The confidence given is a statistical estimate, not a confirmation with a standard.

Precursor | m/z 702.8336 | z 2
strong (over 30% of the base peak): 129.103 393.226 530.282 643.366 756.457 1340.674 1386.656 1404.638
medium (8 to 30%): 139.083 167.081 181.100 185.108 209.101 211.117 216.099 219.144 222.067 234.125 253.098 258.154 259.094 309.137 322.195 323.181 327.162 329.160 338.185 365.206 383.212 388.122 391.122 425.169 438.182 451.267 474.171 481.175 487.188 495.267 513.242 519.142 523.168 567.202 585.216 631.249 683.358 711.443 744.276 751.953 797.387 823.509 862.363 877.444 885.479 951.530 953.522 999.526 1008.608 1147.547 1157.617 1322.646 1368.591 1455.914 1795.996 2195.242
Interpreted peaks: 393.23 [y3+], 530.28 [y4+], 643.37 [y5+], 756.46 [y6+], 885.48 [y7+], 999.53 [y8+], 259.09 [b2+], 388.12 [b3-H2O+], 585.22 [b5-CH4SO+], 744.28 [b6-H2O+], 365.21 [int(HAR)]
What it could be:
- EEM[Oxidation]NEIIHARF | very strong
Theoretical neutral mass: 1403.6503 Da
Intensity explained: 28%
Bonds covered: 7 of 10
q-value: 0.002
From protein: Origin recognition complex subunit 3 (ORC3, Q9UBD5)
Protein positions: 670-680
Taxon: Homo sapiens
Order not fixed by the main ion series: A9-F11

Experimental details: Species sampled: Homo sapiens. The study asks whether the peptide-editing chaperone tapasin focuses the MHC class I peptide repertoire toward high-affinity ligands. MHC class I peptides were eluted from 721.220 cells engineered to express tapasin and one of three closely related allomorphs: HLA-B*44:02 (tapasin dependent), HLA-B*44:05 (tapasin independent) or HLA-B*44:05 W147A (tapasin dependent). The peptides of each line were fractionated into pools and analysed by mass spectrometry. Sample details: strain: LCL 721.220; material: B-lymphoblast cell line; genotype: HLA-B*44:02 with tapasin; extract: MHC class I immunoaffinity purified peptides, acid eluted; fraction: 1. Sample preparation did not include digestion with a protease. Acquisition instrument: TripleTOF 5600.